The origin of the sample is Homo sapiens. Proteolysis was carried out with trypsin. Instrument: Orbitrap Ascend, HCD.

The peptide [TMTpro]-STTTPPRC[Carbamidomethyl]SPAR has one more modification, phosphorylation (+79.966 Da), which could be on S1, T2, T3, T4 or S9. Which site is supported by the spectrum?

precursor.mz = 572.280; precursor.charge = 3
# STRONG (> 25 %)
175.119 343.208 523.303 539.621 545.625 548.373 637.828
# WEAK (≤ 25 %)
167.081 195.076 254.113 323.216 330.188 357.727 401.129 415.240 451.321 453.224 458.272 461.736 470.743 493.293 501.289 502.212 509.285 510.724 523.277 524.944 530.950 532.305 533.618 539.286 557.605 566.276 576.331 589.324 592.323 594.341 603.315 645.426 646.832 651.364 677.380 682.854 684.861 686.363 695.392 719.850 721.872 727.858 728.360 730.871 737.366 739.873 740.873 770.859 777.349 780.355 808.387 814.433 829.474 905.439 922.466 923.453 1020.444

The modification sits at S9, so the peptide is [TMTpro]-STTTPPRC[Carbamidomethyl]S[Phospho]PAR. Ion(s) b7++ at 523.303, b4 at 695.392 and y8 at 1020.444: match for S9, no match for T4. Evidence: b7++ at 523.303, b3 at 594.341 and b4 at 695.392. Fits S9. Does not fit T3. There is a fit between b7++ at 523.303, b3 at 594.341 and b4 at 695.392 and S9, and none between b7++ at 523.303, b3 at 594.341 and b4 at 695.392 and T2.

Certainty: 0.99
Assigned peaks: 175.119 [y1] | 343.208 [y3] | 1020.444 [y8] | 510.724 [y8++] | 493.293 [b2] | 594.341 [b3] | 695.392 [b4] | 523.303 [b7++] | 603.315 [b8++] | 770.859 [b11++] | 728.360 [y6-H3PO4] | 922.466 [y8-H3PO4] | 461.736 [y8-H3PO4++] | 502.212 [y8-NH3++] | 576.331 [b3-H2O] | 677.380 [b4-H2O] | 637.828 [b9-H3PO4++] | 721.872 [b11-H3PO4++] | 539.621 [parent-H3PO4+++] | 566.276 [parent-H2O+++]